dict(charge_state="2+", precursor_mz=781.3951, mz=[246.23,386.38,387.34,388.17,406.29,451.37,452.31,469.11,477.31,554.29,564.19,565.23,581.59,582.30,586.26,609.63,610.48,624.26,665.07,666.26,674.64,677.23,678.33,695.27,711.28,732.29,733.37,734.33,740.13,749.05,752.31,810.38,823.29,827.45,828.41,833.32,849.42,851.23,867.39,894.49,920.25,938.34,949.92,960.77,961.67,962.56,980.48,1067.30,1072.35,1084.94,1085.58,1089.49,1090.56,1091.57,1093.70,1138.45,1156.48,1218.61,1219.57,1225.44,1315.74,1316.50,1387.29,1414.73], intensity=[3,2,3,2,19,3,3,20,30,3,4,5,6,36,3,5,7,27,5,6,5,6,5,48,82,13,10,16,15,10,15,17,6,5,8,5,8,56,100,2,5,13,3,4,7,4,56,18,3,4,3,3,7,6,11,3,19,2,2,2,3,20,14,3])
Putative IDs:
#1 [+42.0106]-LGANAILGVSM[+15.9949]AC[+57.0215]AR, very likely
Modifications: acetylation on the N-terminus, oxidation on M11 and carbamidomethylation on C13; Formula: C64H112N20O21S2; Error: +0.3 ppm; Bonds covered: 9 of 14; Species: Bacillus subtilis; Stretches of unproven order: L1-A5, A14-R15
Fragment assignments: {"246.23": "y2", "406.29": "y3", "451.37": "b5-H2O", "452.31": "b5-NH3", "469.11": "b5", "477.31": "y4", "554.29": "a6", "564.19": "b6-H2O", "565.23": "b6-NH3", "582.30": "b6", "624.26": "y5", "677.23": "b7-H2O", "695.27": "b7", "711.28": "y6", "734.33": "b8-H2O", "752.31": "b8", "810.38": "y7", "833.32": "b9-H2O", "849.42": "y8-H2O", "851.23": "b9", "867.39": "y8", "938.34": "b10", "980.48": "y9", "1085.58": "b11", "1093.70": "y10", "1138.45": "b12-H2O", "1156.48": "b12", "1316.50": "b13"}

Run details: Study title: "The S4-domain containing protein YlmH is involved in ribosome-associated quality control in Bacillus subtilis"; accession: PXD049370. The material is from Bacillus subtilis subsp. subtilis str. 168. Experimental condition: strain: 168; material: cells; medium: LB; extract: anti-FLAG affinity pull-down, in-gel tryptic digest. Proteins were subjected to digestion with trypsin. The mass spectrometer used for acquisition was Q Exactive Plus. MS2 resolution: low (0.5 m/z tolerance).